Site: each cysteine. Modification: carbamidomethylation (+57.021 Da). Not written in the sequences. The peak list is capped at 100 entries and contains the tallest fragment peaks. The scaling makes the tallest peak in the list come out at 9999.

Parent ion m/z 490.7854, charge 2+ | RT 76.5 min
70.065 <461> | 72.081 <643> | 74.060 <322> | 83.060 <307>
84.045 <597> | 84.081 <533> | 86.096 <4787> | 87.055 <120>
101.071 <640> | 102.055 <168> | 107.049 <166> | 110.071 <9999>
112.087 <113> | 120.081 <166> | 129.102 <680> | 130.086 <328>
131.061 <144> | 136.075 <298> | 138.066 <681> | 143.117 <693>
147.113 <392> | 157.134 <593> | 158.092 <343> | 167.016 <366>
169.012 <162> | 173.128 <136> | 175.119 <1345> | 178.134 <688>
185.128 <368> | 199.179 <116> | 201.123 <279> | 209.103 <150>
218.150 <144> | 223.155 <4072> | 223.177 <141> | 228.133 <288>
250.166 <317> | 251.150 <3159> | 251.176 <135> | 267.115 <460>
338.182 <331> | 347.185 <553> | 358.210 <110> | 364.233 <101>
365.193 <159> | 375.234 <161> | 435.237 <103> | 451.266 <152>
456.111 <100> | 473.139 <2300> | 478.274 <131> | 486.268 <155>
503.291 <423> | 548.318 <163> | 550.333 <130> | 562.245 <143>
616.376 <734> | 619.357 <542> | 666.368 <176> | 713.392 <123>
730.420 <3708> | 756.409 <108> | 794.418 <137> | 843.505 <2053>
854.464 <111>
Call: HLNLQSLR, probability 99%
Error: -0.1 ppm; Explained intensity: 71%; Backbone bonds with an ion: 7 of 7; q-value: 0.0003; From protein: Phosphoglucosamine mutase (glmM, P25177); Position in protein: 170-177; Organism: Helicobacter pylori; Observed mass: 979.556 Da
Fragment ions: 175.119 = y1, 375.234 = y3, 503.291 = y4, 616.376 = y5, 730.420 = y6, 843.505 = y7, 251.150 = b2, 365.193 = b3, 478.274 = b4, 347.185 = b6++, 158.092 = y1-NH3, 358.210 = y3-NH3, 486.268 = y4-NH3, 713.392 = y6-NH3, 338.182 = b6-H2O++, 223.155 = a2, 173.128 = internal SL-CO, 201.123 = internal SL, 228.133 = internal LN, 84.045 = Imm-Q-NH3, 86.096 = Imm-L/I, 87.055 = Imm-N, 101.071 = Imm-Q, 110.071 = Imm-H, 112.087 = Imm-R-NH3

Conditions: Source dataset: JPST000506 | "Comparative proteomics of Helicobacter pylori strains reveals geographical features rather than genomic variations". Enzymatic digestion was performed using trypsin.